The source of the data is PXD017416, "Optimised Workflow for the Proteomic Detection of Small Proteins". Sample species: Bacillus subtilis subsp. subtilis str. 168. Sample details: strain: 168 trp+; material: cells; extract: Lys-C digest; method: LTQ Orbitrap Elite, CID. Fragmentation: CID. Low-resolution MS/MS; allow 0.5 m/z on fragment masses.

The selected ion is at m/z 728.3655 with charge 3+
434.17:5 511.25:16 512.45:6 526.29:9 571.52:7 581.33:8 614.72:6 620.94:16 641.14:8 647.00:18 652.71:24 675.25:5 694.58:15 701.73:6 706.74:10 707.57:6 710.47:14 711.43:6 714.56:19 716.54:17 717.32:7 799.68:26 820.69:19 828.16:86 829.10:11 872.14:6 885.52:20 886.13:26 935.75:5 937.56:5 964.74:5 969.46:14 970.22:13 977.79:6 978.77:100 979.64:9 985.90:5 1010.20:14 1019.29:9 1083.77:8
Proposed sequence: QVWDGPLFVRVSASDYTDK (0.99)
Mods: none
Chemical formula: C99H147N25O31
Mass error: +2.4 ppm
Backbone bonds with an ion: 9 of 18
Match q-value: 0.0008
From protein: NADPH dehydrogenase (namA, P54550)
Protein's organism: Bacillus subtilis
Fragment ions: 511.25 (b4-H2O) | 512.45 (b4-H2O iso1) | 526.29 (y4) | 571.52 (y10 2+) | 620.94 (y11 2+) | 641.14 (y5) | 652.71 (y17 3+) | 694.58 (y12 2+) | 799.68 (y14 2+) | 828.16 (y15 2+) | 885.52 (y16 2+) | 969.46 (y17-H2O 2+) | 978.77 (y17 2+) | 1010.20 (b18-H2O 2+) | 1019.29 (b18 2+ or y18-H2O 2+)